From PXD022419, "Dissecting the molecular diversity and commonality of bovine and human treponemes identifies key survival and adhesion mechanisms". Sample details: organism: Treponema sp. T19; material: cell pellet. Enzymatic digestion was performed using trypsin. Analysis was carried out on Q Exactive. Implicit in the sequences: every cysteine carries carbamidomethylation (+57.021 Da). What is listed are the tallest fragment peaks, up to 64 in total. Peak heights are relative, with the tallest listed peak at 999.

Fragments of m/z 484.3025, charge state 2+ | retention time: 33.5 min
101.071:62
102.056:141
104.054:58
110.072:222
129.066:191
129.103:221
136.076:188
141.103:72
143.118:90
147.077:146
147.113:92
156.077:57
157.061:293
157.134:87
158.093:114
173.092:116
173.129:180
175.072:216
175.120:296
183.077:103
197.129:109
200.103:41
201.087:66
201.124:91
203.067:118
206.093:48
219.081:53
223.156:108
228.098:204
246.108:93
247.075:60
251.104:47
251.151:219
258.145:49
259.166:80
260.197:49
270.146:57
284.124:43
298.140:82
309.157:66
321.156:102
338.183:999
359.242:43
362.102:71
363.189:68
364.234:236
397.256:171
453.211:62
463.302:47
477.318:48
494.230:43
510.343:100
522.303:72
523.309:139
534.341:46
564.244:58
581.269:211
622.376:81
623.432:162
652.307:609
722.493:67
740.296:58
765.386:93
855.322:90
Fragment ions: {"157.061": "b2-H2O", "364.234": "int(LLH)", "110.072": "immonium H", "129.103": "y1-H2O", "175.072": "b2", "228.098": "b3-H2O", "397.256": "y3", "623.432": "y5", "147.077": "a2", "510.343": "y4", "246.108": "b3", "147.113": "y1", "722.493": "y6", "258.145": "int(SAV)", "260.197": "y2", "477.318": "int(LLHI)", "463.302": "int(VLLH)"}
Candidates:
#1 SSAVLLHIK (prob. 0.99)
PTMs: none; Chemical formula: C44H78N12O12; Precursor mass error: +4.4 ppm; Bond coverage: 7 of 8; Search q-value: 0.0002; Protein match: Biotin carboxyl carrier protein of acetyl-CoA carboxylase (HMPREF9195_00469, A0AA87NVS8)
Likely co-fragmented peptide: IDMDMSEK (2+), giving y3 363.189, y4 494.230, y6 740.296, y7 855.322